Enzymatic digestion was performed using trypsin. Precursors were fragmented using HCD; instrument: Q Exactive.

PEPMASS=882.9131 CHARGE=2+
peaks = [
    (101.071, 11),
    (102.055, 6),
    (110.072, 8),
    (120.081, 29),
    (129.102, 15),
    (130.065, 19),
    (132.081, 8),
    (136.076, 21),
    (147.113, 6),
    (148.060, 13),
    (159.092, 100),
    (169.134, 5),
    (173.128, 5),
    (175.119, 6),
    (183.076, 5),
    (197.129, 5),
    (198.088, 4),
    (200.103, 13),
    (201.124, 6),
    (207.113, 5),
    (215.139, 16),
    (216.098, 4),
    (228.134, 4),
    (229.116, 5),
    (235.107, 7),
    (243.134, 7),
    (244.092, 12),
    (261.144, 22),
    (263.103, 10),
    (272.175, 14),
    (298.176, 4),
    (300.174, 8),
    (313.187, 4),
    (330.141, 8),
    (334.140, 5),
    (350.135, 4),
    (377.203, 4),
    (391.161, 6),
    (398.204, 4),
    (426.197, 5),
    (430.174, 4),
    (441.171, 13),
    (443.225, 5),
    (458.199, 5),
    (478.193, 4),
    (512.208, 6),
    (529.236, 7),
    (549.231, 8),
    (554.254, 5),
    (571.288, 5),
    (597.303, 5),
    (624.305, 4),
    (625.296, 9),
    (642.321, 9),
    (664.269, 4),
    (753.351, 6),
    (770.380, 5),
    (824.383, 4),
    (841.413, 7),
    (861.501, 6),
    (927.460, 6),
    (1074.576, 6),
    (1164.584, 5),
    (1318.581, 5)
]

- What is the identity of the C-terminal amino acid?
  Residue: glutamate (E).

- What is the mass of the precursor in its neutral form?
  1763.812 Da, calculated as (m/z − 1.00728) × 2.

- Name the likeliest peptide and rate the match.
  AQSGNALQASFDQWLE - 0.99

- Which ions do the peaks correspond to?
  101.071 imm. Q; 102.055 imm. E; 120.081 imm. F; 148.060 y1; 159.092 imm. W; 183.076 b2-NH3; 198.088 QS-H2O internal; 200.103 b2; 207.113 SF-CO internal; 216.098 QS internal; 235.107 SF internal; 243.134 y2-H2O; 244.092 DQ internal; 261.144 y2; 263.103 FD internal; 313.187 ALQ internal; 330.141 SGNA internal; 350.135 SFD internal; 391.161 FDQ internal; 430.174 DQW internal; 441.171 b5-NH3; 458.199 b5; 478.193 SFDQ internal; 512.208 b6-NH3; 529.236 b6; 624.305 b7-H2O; 625.296 b7-NH3; 642.321 b7; 753.351 b8-NH3; 770.380 b8; 824.383 b9-NH3; 841.413 b9

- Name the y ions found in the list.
  y1 and y2.